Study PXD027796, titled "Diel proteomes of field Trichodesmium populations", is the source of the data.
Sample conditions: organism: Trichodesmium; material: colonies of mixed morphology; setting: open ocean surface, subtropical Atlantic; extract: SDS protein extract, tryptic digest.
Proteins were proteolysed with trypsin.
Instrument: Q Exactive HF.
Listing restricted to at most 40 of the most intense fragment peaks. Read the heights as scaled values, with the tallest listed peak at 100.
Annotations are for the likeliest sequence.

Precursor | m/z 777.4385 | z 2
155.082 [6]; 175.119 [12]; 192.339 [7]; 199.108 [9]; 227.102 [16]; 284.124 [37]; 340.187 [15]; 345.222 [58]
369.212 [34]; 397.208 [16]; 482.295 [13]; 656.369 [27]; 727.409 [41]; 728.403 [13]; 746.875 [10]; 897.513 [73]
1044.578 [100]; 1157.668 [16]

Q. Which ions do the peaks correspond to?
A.
175.119  y1
345.222  y3
656.369  y6
727.409  y7
897.513  y9
1044.578  y10
1157.668  y11
397.208  b4
369.212  a4
155.082  GP internal
199.108  PE-CO internal
227.102  PE internal
284.124  GPE internal
340.187  PEI internal

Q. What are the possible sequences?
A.
  IGPEIFGIAPVDGLR, probability 99%

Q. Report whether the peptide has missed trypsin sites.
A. None were missed.

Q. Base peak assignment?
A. The annotation at m/z 1044.578 is y10, which stands for the last 10 residues (FGIAPVDGLR), charge 1+.

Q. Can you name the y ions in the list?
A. y1, y3, y6, y7, y9, y10 and y11.

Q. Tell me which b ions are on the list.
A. b4.